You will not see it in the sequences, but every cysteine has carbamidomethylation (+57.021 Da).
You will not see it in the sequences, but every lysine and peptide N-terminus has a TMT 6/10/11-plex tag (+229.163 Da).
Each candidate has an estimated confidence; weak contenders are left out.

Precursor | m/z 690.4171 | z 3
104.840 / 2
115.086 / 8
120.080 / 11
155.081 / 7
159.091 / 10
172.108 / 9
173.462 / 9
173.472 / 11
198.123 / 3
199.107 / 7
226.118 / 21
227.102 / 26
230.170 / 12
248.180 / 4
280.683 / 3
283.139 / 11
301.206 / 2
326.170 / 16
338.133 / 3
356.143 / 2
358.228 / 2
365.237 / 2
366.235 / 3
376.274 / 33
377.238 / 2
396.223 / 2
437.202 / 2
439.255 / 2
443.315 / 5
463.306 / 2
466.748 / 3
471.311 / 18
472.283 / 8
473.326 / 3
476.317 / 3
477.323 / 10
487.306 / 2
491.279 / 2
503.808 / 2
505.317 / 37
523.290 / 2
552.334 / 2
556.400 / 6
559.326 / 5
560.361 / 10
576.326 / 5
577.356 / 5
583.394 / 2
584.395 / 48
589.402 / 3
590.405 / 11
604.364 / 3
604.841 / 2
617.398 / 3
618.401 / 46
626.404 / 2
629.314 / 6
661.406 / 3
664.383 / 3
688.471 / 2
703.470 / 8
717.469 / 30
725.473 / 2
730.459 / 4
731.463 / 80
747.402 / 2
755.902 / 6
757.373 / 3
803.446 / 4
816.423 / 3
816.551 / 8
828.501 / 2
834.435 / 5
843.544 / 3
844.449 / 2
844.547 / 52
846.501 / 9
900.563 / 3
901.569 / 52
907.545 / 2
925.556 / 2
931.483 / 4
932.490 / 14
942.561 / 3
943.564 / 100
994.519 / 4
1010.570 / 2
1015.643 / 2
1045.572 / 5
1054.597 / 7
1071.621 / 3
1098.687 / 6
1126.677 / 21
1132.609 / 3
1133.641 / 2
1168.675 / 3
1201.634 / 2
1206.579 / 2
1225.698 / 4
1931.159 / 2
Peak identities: 120.080 is imm(F), 155.081 is int GP, 198.123 is int PQ-CO, 199.107 is int PE-CO, 226.118 is int PQ, 227.102 is int PE, 230.170 is cleaved tag, 283.139 is int GPQ, 301.206 is b1+, 326.170 is int PEV, 358.228 is b2+, 376.274 is y1+, 396.223 is int IGPQ, 439.255 is int PEVI, 443.315 is a3+, 471.311 is b3+, 472.283 is y6++, 487.306 is y2-H2O+, 505.317 is y2+, 556.400 is a4+, 576.326 is y8-NH3++, 584.395 is b4+, 604.841 is y9-NH3++, 618.401 is y3+, 703.470 is a5+, 717.469 is y4+, 731.463 is b5+, 816.551 is a6+, 828.501 is y5-H2O+, 844.547 is b6+, 901.569 is b7+, 925.556 is y6-H2O+, 943.564 is y6+, 1054.597 is y7-NH3+, 1071.621 is y7+, 1098.687 is a9+, 1126.677 is b9+, 1168.675 is y8+, 1225.698 is y9+
Top hit: AGLIFIGPQPEVIEK
Confidence: confident
Modifications: only the fixed ones | Mass error: -2.1 ppm | Intensity explained: 74% | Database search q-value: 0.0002 | Source protein: Pyruvate carboxylase (CTHT_0073000, G0SHQ5) | Location: 137-151 | Species: Chaetomium thermophilum | Order not shown by the fragments: P10-E11

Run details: The material is from Thermochaetoides thermophila. Mycelium ground in liquid nitrogen, phenol extraction, trypsin digestion, TMT-10plex labelling, high-pH reversed-phase fractionation; HILIC glycopeptide enrichment with PNGase F deglycosylation; nanoLC-MS/MS data-dependent acquisition on Orbitrap. Digestion: trypsin. Acquired on Q Exactive Plus with HCD.